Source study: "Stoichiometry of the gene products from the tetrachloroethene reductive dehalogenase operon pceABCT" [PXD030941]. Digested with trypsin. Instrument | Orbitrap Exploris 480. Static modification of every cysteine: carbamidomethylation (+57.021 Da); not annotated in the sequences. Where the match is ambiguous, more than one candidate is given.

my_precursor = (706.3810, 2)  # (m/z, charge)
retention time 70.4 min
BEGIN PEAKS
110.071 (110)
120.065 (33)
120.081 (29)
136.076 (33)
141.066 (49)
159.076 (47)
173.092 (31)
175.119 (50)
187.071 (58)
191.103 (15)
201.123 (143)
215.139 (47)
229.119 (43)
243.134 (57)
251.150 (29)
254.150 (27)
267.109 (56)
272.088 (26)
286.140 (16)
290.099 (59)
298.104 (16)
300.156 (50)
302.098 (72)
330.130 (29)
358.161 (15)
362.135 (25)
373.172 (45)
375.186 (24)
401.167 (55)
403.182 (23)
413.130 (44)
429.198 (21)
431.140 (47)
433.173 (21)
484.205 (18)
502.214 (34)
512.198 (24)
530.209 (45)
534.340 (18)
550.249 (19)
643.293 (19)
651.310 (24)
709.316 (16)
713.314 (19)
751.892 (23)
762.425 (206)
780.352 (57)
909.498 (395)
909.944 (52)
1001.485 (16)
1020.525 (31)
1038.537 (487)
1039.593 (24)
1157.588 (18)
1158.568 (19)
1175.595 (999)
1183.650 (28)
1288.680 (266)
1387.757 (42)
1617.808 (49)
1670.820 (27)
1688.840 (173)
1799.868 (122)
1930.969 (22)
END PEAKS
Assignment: none found
Precursor neutral mass: 1410.747 Da